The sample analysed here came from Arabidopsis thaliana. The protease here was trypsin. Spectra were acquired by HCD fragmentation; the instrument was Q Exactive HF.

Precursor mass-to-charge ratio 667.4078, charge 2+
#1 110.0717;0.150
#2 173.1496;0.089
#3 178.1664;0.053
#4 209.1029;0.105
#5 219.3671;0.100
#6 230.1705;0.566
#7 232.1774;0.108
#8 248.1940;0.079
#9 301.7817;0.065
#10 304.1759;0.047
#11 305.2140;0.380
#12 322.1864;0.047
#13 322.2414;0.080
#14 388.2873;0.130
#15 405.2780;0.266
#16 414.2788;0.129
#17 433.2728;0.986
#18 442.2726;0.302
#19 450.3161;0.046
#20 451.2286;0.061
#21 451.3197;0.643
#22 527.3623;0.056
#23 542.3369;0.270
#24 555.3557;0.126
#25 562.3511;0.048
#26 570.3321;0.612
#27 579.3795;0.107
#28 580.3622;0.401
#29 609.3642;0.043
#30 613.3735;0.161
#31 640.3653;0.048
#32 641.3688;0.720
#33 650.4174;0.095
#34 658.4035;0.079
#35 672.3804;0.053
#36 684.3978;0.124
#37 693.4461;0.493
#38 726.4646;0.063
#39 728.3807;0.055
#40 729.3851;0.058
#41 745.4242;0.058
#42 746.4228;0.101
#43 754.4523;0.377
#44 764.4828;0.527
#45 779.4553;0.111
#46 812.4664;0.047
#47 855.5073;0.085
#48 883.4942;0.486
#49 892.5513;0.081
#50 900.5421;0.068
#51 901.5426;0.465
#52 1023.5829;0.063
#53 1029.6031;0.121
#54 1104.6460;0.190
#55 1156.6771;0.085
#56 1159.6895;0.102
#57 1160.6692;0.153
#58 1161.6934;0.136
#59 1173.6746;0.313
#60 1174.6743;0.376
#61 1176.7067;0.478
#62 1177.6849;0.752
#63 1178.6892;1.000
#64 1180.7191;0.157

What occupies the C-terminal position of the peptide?
The residue is lysine (K).

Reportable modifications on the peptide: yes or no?
Yes (a TMTpro tag on the N-terminus and a TMTpro tag on K7).

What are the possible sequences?
[+304.2071]-HIEAGAK[+304.2071]
How sure: very high, 99%

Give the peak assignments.
- y1, 451.3197
- b6, 883.4942
- cleaved tag, 305.2140
- b1, 442.2726
- H immonium, 110.0717
- a1, 414.2788
- b2, 555.3557
- b3, 684.3978
- y5, 779.4553
- y3, 579.3795
- y4, 650.4174
- y6, 892.5513
- prec-18^2+, 658.4035
- a2, 527.3623
- y3-17, 562.3511
- b5, 812.4664